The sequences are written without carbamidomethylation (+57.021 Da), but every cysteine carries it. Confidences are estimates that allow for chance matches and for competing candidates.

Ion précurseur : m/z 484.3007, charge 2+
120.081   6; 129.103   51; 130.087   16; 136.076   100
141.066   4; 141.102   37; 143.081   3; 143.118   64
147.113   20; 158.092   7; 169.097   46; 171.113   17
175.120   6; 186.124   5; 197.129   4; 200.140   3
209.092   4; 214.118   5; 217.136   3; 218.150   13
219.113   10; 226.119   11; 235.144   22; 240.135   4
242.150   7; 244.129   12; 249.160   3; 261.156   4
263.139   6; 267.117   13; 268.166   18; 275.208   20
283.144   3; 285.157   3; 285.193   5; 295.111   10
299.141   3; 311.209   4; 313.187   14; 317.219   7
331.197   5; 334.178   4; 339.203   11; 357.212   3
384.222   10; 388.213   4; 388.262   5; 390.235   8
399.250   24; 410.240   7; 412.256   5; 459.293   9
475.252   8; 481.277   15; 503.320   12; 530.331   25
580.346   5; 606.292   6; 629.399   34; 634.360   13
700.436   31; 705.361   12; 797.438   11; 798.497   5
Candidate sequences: {"VAPAVAAAVAK": 0.99}
Modified residues: none; Molecular formula: C44H78N12O12; Precursor mass error: +0.7 ppm; Intensity explained: 47%; Backbone bonds with an ion: 9 of 10; Order not fixed by the main ion series: V1-A2
Ions assigned: {"147.113": "y_1", "218.150": "y_2", "317.219": "y_3", "459.293": "y_5", "530.331": "y_6", "629.399": "y_7", "700.436": "y_8", "399.250": "y_9++", "171.113": "b_2", "268.166": "b_3", "339.203": "b_4", "580.346": "b_7", "129.103": "y_1-H2O", "130.087": "y_1-NH3", "200.140": "y_2-H2O", "143.118": "a_2", "311.209": "a_4", "214.118": "internal AAA", "240.135": "internal APA", "242.150": "internal AVA", "313.187": "internal AVAA", "410.240": "internal PAVAA", "481.277": "internal PAVAAA"}

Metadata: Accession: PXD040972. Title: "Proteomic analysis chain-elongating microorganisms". Sample conditions: organism: Clostridium kluyveri-dominated enrichment culture; material: cell pellet; medium: mineral medium. The protein sample was treated with trypsin for digestion. Instrument = Q Exactive; fragmentation = HCD.